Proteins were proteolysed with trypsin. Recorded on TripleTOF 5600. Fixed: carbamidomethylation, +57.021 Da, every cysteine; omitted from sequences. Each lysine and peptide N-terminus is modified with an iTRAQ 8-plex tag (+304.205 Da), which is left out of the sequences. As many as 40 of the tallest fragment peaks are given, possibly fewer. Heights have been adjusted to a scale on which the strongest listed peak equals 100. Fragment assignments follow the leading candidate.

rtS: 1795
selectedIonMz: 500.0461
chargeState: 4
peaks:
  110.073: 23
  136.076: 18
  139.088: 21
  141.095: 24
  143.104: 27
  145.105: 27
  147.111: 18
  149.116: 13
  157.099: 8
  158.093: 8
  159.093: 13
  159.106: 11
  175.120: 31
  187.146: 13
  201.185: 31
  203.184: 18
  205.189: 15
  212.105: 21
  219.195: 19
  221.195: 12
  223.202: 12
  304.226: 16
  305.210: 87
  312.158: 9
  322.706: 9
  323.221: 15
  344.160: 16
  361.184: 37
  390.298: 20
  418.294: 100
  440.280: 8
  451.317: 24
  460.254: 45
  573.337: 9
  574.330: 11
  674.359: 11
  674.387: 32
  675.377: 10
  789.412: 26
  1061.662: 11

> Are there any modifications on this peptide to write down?
No.

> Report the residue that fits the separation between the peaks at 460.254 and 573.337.
A residue mass of 113.084, that of leucine or isoleucine (L/I), matches the observed gap of 113.083.

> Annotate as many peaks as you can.
175.12  y1 +R
361.18  y3 +GE
460.25  y4 +V
573.34  y5 +L
674.39  y6 +T
789.41  y7 +D
418.29  b1 +L
158.09  y1-NH3
344.16  y3-NH3

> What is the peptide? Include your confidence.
{"LPNKFDTLVGER": "99%"}

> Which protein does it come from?
ATP-binding cassette carrier B1 (ABCB1, D2KKF0), residues 516 to 527; it is shared, with other genes numbering 1.

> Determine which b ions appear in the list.
b1.